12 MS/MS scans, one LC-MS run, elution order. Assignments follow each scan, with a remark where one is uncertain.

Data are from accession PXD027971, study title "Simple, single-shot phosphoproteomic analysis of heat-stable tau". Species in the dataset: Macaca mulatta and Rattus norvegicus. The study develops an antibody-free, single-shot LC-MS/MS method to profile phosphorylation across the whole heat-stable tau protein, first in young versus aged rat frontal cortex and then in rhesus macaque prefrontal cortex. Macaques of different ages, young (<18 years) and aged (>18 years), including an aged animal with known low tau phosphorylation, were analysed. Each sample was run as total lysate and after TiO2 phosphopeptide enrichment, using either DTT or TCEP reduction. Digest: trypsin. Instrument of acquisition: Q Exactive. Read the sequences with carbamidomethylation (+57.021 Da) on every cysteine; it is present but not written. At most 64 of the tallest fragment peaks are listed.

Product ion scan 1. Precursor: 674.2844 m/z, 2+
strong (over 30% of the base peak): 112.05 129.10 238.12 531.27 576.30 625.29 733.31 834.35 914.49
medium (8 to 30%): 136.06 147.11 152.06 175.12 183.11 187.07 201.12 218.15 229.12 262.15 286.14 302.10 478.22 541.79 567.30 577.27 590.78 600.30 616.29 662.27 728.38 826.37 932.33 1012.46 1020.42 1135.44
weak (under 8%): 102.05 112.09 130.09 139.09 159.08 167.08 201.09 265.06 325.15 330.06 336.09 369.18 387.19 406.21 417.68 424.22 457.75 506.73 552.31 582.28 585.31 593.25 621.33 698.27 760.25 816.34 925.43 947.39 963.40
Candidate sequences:
1. S[Phospho]PASVKS[Phospho]PSEAK [0.99]
Mods: phosphorylation on S1 and phosphorylation on S7
Error: +1.6 ppm
Precursor neutral mass: 1346.554 Da
Order taken from the database: P8-E10
Fragment ions: 102.05 imm E, 129.10 y1-18, 130.09 y1-17, 147.11 y1, 159.08 int. AS, 167.08 b2-98, 201.09 int. EA, 201.12 y2-17, 218.15 y2, 238.12 b3-98, 265.06 b2, 325.15 b4-98, 336.09 b3, 424.22 b5-98, 457.75 y9-98^2+, 506.73 y9^2+, 531.27 y5, 541.79 y11-98^2+, 552.31 b6-98, 590.78 y11^2+, 600.30 y6-98, 625.29 precursor-98^2+, 698.27 y6, 728.38 y7-98, 826.37 y7, 914.49 y9-98, 925.43 y8, 1012.46 y9

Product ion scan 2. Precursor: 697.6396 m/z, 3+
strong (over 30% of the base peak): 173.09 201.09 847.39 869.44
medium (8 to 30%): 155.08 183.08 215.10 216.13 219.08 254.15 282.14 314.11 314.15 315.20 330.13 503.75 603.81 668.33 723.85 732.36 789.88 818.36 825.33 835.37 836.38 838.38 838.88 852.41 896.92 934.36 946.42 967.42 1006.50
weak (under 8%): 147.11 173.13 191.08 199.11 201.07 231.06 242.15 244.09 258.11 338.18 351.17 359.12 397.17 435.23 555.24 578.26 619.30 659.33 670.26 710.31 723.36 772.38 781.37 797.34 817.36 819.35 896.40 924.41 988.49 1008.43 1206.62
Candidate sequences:
1. EAVDDQESLHPSNQQVS[Phospho]K [0.99]
Mods: phosphorylation on S17
Error: +0.8 ppm
Precursor neutral mass: 2089.897 Da
Order taken from the database: E1-A2, V3-D4, Q6-H10, P11-V16
Fragment ions: 147.11 y1, 173.09 a2, 183.08 b2-18, 201.09 b2, 215.10 int. VD, 216.13 y2-98, 231.06 int. DD, 244.09 int. DQ, 258.11 int. QE, 282.14 b3-18, 314.11 y2, 315.20 y3-98, 330.13 int. VDD, 338.18 int. SLH, 359.12 int. DDQ, 397.17 b4-18, 435.23 y8-98^2+, 503.75 y9-98^2+, 603.81 y11-98^2+, 668.33 y12-98^2+, 732.36 y13-98^2+, 772.38 y7-98, 781.37 y13^2+, 789.88 y14-98^2+, 838.88 y14^2+, 847.39 y15-98^2+, 869.44 y8-98, 896.92 y16-98^2+, 967.42 y8, 1006.50 y9-98, 1206.62 y11-98

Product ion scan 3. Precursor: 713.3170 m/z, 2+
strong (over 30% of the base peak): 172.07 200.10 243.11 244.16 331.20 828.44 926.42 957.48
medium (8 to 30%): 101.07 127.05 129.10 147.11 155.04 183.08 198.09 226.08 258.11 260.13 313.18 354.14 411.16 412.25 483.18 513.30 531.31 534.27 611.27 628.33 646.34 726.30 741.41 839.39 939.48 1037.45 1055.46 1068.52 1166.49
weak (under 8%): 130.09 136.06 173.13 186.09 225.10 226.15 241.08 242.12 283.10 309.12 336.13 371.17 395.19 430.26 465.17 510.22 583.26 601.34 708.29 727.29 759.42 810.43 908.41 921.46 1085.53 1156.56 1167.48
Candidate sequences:
1. GNAQESLDTVS[Phospho]PK [0.95]
Mods: phosphorylation on S11
Error: +0.7 ppm
Precursor neutral mass: 1424.619 Da
Order taken from the database: G1-N2, T9-V10
Fragment ions: 101.07 imm Q, 129.10 y1-18, 130.09 y1-17, 147.11 y1, 155.04 b2-17, 172.07 b2, 186.09 int. NA, 200.10 int. AQ, 225.10 b3-18, 226.08 b3-17, 226.15 y2-18, 243.11 b3, 244.16 y2, 258.11 int. QE, 313.18 y3-98, 354.14 b4-17, 371.17 b4, 411.16 y3, 412.25 y4-98, 465.17 int. TVS[Phospho]P, 483.18 b5-17, 513.30 y5-98, 583.26 y10-18^2+, 611.27 y5, 628.33 y6-98, 708.29 y6-18, 726.30 y6, 741.41 y7-98, 828.44 y8-98, 839.39 y7, 908.41 y8-18, 926.42 y8, 957.48 y9-98, 1037.45 y9-18, 1055.46 y9, 1085.53 y10-98, 1166.49 y10-17

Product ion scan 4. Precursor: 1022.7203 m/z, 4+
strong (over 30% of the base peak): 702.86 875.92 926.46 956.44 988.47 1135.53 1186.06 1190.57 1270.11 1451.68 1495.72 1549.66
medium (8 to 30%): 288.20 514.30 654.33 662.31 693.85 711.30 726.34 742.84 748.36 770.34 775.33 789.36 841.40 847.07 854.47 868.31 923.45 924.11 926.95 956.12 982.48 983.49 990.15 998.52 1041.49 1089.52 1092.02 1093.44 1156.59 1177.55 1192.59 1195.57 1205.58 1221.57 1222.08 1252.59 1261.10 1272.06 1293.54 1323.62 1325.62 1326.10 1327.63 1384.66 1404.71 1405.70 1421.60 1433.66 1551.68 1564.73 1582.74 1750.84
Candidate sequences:
1. AQS[Phospho]EESRPQSLQQPATSTTETPASPAHTTPQTQNTSGR [0.55]
2. AQSEES[Phospho]RPQSLQQPATSTTETPASPAHTTPQTQNTSGR [0.45]
The peaks do not settle the modification site.
Precursor neutral mass: 4086.852 Da
Fragment ions, assuming the first: 662.31 y6, 711.30 b12^2+, 726.34 b13-98^2+, 748.36 y14^2+, 770.34 b7-98, 775.33 b13^2+, 847.07 y25^3+, 868.31 b7, 875.92 y17^2+, 926.46 y18^2+, 988.47 y9, 1041.49 y20^2+, 1089.52 y10, 1092.02 y21^2+, 1135.53 y22^2+, 1177.55 y23-17^2+, 1186.06 y23^2+, 1190.57 y11, 1195.57 b11-98, 1221.57 y24^2+, 1261.10 y25-18^2+, 1270.11 y25^2+, 1293.54 b11, 1323.62 b12-98, 1325.62 y26-17^2+, 1327.63 y12, 1421.60 b12, 1451.68 b13-98, 1495.72 y14, 1549.66 b13, 1564.73 y15-18, 1582.74 y15, 1750.84 y17

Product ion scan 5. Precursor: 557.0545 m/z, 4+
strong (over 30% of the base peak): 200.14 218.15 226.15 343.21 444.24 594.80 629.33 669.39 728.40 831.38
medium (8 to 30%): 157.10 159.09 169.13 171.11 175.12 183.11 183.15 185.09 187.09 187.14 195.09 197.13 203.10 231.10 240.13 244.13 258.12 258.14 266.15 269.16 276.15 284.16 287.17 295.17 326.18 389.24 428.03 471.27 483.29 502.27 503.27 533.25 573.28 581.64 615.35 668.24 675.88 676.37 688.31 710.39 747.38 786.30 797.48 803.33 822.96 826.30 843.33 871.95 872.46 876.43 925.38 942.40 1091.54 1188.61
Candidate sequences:
1. AKSPVPKS[Phospho]PVEEVKPKPEAK [0.90]
Mods: phosphorylation on S8
Error: +0.9 ppm
Precursor neutral mass: 2224.189 Da
Order taken from the database: A1-K2, P4-V5, P6-S8, P9-V13, P15-K16, P17-E18, A19-K20
Fragment ions: 183.11 b2-17, 200.14 b2, 218.15 y2, 266.15 int. SPV-18, 269.16 b3-18, 284.16 int. SPV, 287.17 b3, 389.24 b8-98^2+, 444.24 y4, 483.29 b5, 581.64 y15^3+, 669.39 y6, 675.88 y12^2+, 710.39 y13-98^2+, 797.48 y7, 822.96 y15-98^2+, 871.95 y15^2+, 872.46 y15^2+ M+1
Likely co-fragmented peptide: AWGNNQDGVVASQPAR, 3+, precursor 557.27. Ions: 175.12 y1, 258.12 b2, 343.21 y3, 471.27 y4, 629.33 y6, 728.40 y7, 843.33 b8, 942.40 b9

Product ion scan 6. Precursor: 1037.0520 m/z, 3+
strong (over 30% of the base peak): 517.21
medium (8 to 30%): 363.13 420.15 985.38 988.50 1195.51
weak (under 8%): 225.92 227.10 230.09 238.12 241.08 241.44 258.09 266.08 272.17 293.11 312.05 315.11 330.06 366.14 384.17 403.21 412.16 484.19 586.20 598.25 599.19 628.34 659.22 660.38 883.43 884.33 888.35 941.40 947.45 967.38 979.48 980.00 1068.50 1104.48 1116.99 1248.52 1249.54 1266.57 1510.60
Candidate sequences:
1. SPNPSDGGGDTPLAQS[Phospho]DEEDGDGGGAEPGPCS [0.90]
Mods: phosphorylation on S16
Error: -2.2 ppm
Precursor neutral mass: 3108.134 Da
Order taken from the database: S1-D6, G7-D10, P12-L13, Q15-D22, G23-E27, C31-S32
Fragment ions: 227.10 int. EP, 230.09 int. PC-28, 258.09 int. PC, 266.08 y2, 315.11 int. GPC, 363.13 y3, 412.16 int. PGPC, 420.15 y4, 517.21 y5, 598.25 b6, 884.33 b10, 888.35 y10, 967.38 b11-18, 985.38 b11, 1195.51 b13, 1248.52 b14-18, 1249.54 b14-17, 1266.57 b14

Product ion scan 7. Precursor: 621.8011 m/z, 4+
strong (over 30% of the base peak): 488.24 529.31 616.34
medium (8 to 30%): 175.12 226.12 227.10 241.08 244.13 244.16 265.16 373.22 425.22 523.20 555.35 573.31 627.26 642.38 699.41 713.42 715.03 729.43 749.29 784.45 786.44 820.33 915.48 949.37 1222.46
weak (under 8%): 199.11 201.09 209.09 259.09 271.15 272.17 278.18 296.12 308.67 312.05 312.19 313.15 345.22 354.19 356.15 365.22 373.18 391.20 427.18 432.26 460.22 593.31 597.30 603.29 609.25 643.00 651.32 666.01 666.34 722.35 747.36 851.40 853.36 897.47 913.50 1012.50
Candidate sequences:
1. DKFS[Phospho]PTQDRPESSTVLKDTPR [0.90]
Mods: phosphorylation on S4
Error: +2.4 ppm
Precursor neutral mass: 2483.175 Da
Order taken from the database: D1-K2, P5-V15
Fragment ions: 175.12 y1, 226.12 b2-18, 227.10 b2-17, 244.13 b2, 272.17 y2, 308.67 y5^2+, 365.22 y6^2+, 373.18 b3-18, 373.22 y3, 391.20 b3, 460.22 b4-98, 488.24 y4, 597.30 precursor-98^4+, 616.34 y5, 643.00 y17^3+, 729.43 y6, 820.33 b14-17^2+

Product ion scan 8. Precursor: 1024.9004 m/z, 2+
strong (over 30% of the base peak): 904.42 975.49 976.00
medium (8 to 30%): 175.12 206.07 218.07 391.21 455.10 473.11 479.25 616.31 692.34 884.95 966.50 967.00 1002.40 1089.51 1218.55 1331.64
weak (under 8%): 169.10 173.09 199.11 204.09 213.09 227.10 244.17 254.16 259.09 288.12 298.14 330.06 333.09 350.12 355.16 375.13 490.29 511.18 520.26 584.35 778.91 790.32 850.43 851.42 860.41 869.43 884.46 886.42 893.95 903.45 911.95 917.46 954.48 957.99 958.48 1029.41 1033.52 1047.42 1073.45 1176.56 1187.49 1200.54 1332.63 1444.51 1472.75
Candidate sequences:
1. TADDGCLENAPDTAEFS[Phospho]R [0.99]
Mods: phosphorylation on S17
Error: +1.6 ppm
Precursor neutral mass: 2047.786 Da
Order taken from the database: T1-A2, D4-E8, N9-A10, P11-D12, T13-S17
Fragment ions: 173.09 b2, 175.12 y1, 288.12 b3, 333.09 int. DGC, 391.21 y3-98, 520.26 y4-98, 692.34 y6-98, 790.32 y6, 904.42 y8-98, 1002.40 y8, 1029.41 b10-18, 1047.42 b10, 1089.51 y10-98, 1187.49 y10, 1218.55 y11-98, 1331.64 y12-98

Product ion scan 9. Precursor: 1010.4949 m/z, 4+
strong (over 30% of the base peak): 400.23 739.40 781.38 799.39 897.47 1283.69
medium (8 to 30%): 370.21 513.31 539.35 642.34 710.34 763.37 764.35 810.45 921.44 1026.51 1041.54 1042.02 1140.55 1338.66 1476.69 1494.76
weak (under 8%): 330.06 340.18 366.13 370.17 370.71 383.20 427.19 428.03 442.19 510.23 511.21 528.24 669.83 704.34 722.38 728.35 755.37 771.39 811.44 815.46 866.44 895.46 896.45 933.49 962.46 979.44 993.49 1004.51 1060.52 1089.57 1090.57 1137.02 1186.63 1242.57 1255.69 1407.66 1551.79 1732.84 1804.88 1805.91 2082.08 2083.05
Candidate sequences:
1. TGPSGQSLAPPPPPYRQPPGVPNGPSS[Phospho]PTNESAPELPQR [0.85]
2. TGPSGQSLAPPPPPYRQPPGVPNGPS[Phospho]SPTNESAPELPQR [0.05]
The peaks do not settle the modification site.
Mods: phosphorylation on S27
Error: +5.7 ppm
Precursor neutral mass: 4037.950 Da
Order taken from the database: T1-Q6, S7-L8, P12-Q17, P18-V21, P22-S27, P28-T29, P37-R39
Fragment ions, assuming the first: 340.18 int. PEL, 370.17 int. PSGQ, 370.21 y6^2+, 383.20 y3-17, 400.23 y3, 442.19 int. PTNE, 510.23 b6-18, 511.21 b6-17, 513.31 y4, 528.24 b6, 642.34 y5, 669.83 y12^2+, 704.34 y13-98^2+, 710.34 b8-18, 722.38 y6-17, 728.35 b8, 739.40 y6, 771.39 a9, 781.38 b9-18, 799.39 b9, 810.45 y7, 866.44 b17^2+, 896.45 b10, 897.47 y8, 979.44 y18^2+, 993.49 b11, 1026.51 y9, 1041.54 b21^2+, 1140.55 y10, 1338.66 y12, 1407.66 y13-98, 2082.08 b21

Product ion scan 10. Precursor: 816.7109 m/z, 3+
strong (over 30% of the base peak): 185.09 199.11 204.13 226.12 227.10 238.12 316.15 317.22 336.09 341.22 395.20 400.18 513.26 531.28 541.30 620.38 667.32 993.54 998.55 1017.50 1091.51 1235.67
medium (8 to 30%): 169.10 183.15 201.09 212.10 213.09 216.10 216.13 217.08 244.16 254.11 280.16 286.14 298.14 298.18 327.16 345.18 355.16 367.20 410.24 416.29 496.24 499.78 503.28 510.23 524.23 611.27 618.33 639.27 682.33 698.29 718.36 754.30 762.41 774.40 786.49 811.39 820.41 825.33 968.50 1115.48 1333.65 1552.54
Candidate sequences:
1. EDSPLSSPSSQPGT[Phospho]PDEQLVLGK [0.90]
Mods: phosphorylation on T14
Error: +0.2 ppm
Precursor neutral mass: 2447.111 Da
Order taken from the database: E1-Q11, P12-T14, P15-L19, G22-K23
Fragment ions: 204.13 y2, 217.08 a2, 280.16 int. SPL-18, 298.18 int. SPL, 317.22 y3, 336.09 int. PGT[Phospho], 341.22 int. QLV, 400.18 int. PSSQ, 416.29 y4, 499.78 y9^2+, 524.23 b5-18, 541.30 y10-98^2+, 611.27 b6-18, 618.33 y12-98^2+, 667.32 y12^2+, 698.29 b7-18, 998.55 y9, 1115.48 b11, 1235.67 y12-98, 1333.65 y12

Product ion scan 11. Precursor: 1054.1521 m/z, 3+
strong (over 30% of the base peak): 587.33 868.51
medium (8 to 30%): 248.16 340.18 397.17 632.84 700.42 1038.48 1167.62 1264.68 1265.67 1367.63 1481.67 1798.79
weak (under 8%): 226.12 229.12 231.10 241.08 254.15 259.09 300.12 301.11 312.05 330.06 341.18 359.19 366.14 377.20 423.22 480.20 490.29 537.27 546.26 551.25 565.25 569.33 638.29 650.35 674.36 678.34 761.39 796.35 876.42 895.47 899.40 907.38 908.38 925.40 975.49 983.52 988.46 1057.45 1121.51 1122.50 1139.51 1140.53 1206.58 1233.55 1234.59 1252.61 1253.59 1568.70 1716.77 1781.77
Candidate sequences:
1. NADLHSGTELTLDNSM[Oxidation]T[Phospho]PPSDPALPLETK [0.95]
Mods: oxidation on M16 and phosphorylation on T17
Error: +0.8 ppm
Precursor neutral mass: 3159.434 Da
Order taken from the database: N1-D3, L4-H5, G7-T8, M16-T17, P19-D21, P22-A23, T28-K29
Fragment ions: 229.12 int. DL, 231.10 int. TE, 248.16 y2, 300.12 int. PSD, 301.11 b3, 340.18 int. PLE, 359.19 y3-18, 377.20 y3, 397.17 b4-17, 490.29 y4, 551.25 b5, 569.33 y5-18, 587.33 y5, 632.84 y12^2+, 638.29 b6, 674.36 y13-98^2+, 700.42 y6, 796.35 b8, 868.51 y8, 907.38 b9-18, 908.38 b9-18 M+1, 925.40 b9, 1038.48 b10, 1121.51 b11-18, 1122.50 b11-17, 1139.51 b11, 1167.62 y11, 1234.59 b12-18, 1252.61 b12, 1367.63 b13, 1481.67 b14, 1568.70 b15, 1798.79 b17-98

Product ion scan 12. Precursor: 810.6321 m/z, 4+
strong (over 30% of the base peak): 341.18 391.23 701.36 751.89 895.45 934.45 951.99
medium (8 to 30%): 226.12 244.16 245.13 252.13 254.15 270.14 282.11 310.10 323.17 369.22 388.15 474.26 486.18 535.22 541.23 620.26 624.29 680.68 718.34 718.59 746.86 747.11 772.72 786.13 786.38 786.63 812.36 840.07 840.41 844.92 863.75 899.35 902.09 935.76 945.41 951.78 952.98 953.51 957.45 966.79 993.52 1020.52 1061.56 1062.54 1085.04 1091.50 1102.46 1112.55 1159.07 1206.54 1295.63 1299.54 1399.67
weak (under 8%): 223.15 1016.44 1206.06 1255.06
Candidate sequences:
1. ASLS[Phospho]PDASDFEHITADTPSRPLSATSNPFK [0.60]
2. AS[Phospho]LSPDASDFEHITADTPSRPLSATSNPFK [0.25]
3. ASLSPDAS[Phospho]DFEHITADTPSRPLSATSNPFK [0.05]
The peaks do not settle the modification site.
Precursor neutral mass: 3238.499 Da
Fragment ions, assuming the first: 244.16 a3, 245.13 int. PF, 254.15 b3-18, 341.18 b4-98, 391.23 y3, 486.18 int. PDASD, 620.26 b12-98^2+, 624.29 b7-98, 680.68 y19^3+, 751.89 y14^2+, 772.72 y21^3+, 786.13 precursor-98^4+, 786.38 precursor-98^4+ M+1, 840.07 y23^3+, 840.41 y23^3+ M+1, 844.92 y16^2+, 863.75 y24^3+, 895.45 y17^2+, 902.09 y25^3+, 934.45 y26^3+, 951.99 y18^2+, 1020.52 y19^2+, 1061.56 y10, 1085.04 y20^2+, 1102.46 b11-98